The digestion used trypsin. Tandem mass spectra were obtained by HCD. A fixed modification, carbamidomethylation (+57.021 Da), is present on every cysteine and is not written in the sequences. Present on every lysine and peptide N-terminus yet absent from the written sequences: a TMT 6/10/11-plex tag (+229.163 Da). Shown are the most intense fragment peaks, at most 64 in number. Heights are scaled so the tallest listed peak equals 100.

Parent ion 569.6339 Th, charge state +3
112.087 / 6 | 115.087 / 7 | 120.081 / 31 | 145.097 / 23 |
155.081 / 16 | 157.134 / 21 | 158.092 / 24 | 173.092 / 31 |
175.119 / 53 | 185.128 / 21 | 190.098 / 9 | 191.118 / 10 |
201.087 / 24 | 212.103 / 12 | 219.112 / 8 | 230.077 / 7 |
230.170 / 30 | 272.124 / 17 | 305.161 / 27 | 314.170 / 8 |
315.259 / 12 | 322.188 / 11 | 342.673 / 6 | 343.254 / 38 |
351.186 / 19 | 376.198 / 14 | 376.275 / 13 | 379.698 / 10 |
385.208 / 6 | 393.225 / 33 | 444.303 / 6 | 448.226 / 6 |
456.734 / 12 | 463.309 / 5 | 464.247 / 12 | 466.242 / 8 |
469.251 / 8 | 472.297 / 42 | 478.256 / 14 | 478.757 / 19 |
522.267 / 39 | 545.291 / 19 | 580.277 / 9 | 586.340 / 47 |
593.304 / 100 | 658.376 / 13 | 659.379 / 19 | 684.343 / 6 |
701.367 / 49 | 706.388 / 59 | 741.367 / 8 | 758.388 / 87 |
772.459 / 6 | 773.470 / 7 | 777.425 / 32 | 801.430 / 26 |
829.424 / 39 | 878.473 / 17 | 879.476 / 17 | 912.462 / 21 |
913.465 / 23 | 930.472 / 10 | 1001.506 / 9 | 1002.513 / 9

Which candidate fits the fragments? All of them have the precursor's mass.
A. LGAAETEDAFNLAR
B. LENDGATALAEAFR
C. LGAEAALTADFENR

B (LENDGATALAEAFR). b and y ions with a match: 2 for A, 16 for B and 2 for C.

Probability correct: 0.99
Matched peaks: y1 +R (175.119), y2 +F (322.188), y3 +A (393.225), y4 +E (522.267), y5 +A (593.304), y6 +L (706.388), y7 +A (777.425), y8 +T (878.473), b1 +L (343.254), b2 +E (472.297), b3 +N (586.340), b4 +D (701.367), b5 +G (758.388), b6 +A (829.424), b7 +T (930.472), b8 +A (1001.506), y1-17 (158.092), y2-17 (305.161), y3-17 (376.198), b4-17 (684.343), b5-17 (741.367), b7-18 (912.462), a1 (315.259), a2 (444.303), a6 (801.430), internal-AT-28 (145.097), internal-AT-18 (155.081), internal-AL-28 (157.134), internal-AT (173.092), internal-AL (185.128), internal-AF-28 (191.118), internal-AE (201.087), internal-AF (219.112), internal-ND (230.077), internal-AEA (272.124), internal-LAE (314.170), internal-ALAE (385.208), imm. R-17 (112.087), imm. F (120.081), tag ion (230.170), y8+i (879.476), b7-18+i (913.465), b8+i (1002.513)